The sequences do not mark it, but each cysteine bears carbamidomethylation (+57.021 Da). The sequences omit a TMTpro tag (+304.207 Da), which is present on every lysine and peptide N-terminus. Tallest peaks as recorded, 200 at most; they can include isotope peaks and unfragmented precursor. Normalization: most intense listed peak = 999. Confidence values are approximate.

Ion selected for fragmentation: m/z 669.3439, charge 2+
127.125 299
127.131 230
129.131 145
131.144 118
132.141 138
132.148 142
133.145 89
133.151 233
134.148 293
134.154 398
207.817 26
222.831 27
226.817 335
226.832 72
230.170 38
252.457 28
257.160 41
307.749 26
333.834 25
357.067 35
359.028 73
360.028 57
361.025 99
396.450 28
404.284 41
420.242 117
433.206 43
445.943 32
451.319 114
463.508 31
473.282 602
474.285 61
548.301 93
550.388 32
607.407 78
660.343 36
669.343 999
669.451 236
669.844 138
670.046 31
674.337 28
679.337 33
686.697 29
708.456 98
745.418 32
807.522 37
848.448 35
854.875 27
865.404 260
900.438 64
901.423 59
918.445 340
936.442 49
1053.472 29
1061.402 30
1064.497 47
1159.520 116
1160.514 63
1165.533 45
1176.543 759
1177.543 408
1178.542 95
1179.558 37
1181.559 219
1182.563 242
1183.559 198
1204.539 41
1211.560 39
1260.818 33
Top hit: DQMADAQVR
Certainty: secure
Matched intensity: 55% | Cleavages seen: 6 of 8 | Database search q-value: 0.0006 | Source protein: DNA polymerase III subunit gamma/tau (dnaX, Q6MH32) | Position in protein: 536-544 | Protein's organism: Bdellovibrio bacteriovorus | Precursor neutral mass: 1336.673 Da | Order taken from the database: A4-D5, V8-R9
Ion assignments:
reporter	127.125
reporter	127.131
reporter	129.131
reporter	131.144
reporter	132.141
reporter	132.148
reporter	133.145
reporter	133.151
reporter	134.148
reporter	134.154
y2-17	257.160
b1	420.242
y4	473.282
y4 M+1	474.285
b2	548.301
prec-18(2+)	660.343
prec(2+)	669.343
prec(2+) M+1	669.844
b3	679.337
b5	865.404
y8-18	900.438
y8-17	901.423
y8	918.445
b6	936.442
b7	1064.497

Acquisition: Derived from Bdellovibrio bacteriovorus HD100. The peptides result from digestion with trypsin. Source instrument: Orbitrap Fusion Lumos.